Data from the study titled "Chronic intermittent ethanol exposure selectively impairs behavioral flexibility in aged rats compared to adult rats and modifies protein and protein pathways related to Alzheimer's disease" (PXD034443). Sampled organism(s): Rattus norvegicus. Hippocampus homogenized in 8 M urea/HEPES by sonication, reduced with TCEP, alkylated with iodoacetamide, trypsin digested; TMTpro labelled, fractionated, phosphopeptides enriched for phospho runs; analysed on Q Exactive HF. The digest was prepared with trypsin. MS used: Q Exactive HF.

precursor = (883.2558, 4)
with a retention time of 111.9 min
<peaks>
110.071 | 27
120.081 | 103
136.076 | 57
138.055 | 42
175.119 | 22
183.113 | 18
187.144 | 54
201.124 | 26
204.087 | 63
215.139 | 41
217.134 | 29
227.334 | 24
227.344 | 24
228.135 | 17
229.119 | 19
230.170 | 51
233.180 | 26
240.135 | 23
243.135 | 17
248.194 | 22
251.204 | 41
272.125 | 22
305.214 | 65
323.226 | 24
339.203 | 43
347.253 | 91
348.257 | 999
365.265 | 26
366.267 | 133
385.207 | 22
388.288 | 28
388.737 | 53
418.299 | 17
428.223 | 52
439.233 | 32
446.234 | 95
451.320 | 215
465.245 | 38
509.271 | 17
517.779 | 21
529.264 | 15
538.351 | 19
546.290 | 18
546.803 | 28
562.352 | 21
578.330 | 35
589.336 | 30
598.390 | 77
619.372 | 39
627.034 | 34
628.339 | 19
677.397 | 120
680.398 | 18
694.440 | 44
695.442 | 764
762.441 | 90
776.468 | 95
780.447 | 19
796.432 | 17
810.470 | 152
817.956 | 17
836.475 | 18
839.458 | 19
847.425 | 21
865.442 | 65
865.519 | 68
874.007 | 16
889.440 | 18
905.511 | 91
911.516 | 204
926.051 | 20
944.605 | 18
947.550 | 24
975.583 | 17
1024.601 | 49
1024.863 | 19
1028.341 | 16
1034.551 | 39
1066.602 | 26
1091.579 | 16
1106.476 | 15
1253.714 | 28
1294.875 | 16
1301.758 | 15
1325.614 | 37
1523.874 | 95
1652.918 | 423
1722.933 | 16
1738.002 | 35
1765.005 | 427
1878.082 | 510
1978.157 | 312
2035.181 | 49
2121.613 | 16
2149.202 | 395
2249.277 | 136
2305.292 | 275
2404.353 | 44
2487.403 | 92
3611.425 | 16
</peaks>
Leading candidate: [+304.2071]-C[+57.0215]IVVEEGK[+304.2071]EILVGDVGVTITDPFK[+304.2071] [very strong, 99%]
Modifications: a TMTpro tag on the N-terminus, carbamidomethylation on C1, a TMTpro tag on K8 and a TMTpro tag on K24
Chemical formula: C141[13C]21H268N30[15N]6O47S
Mass error: +0.2 ppm
Intensity explained: 55%
Bond coverage: 19 of 23
Order not fixed by the main ion series: L11-V12, D14-V15, G16-T18
Marked peaks:
y1: 451.320
y2: 598.390
y3: 695.442
y4: 810.470
y5: 911.516
y6: 1024.601
y14: 1765.005
y15: 1878.082
b1: 465.245
b2: 578.330
b3: 677.397
b4: 776.468
b5: 905.511
b6: 1034.551
b7: 1091.579
b8: 1523.874
b8^2: 762.441
b9: 1652.918
b12: 1978.157
b13: 2035.181
b15: 2249.277
b18^2: 1253.714
y14-18^2: 874.007
b9-18^2: 817.956
b14-18^2: 1066.602
internal VT-18: 183.113
internal TI-28: 187.144
internal VT: 201.124
internal TI: 215.139
internal VE: 229.119
internal EI: 243.135
internal VGD: 272.125
internal LVGD: 385.207
internal K[+304.2071]E: 562.352
internal EGK[+304.2071]: 619.372
imm(F): 120.081
whole tag: 305.214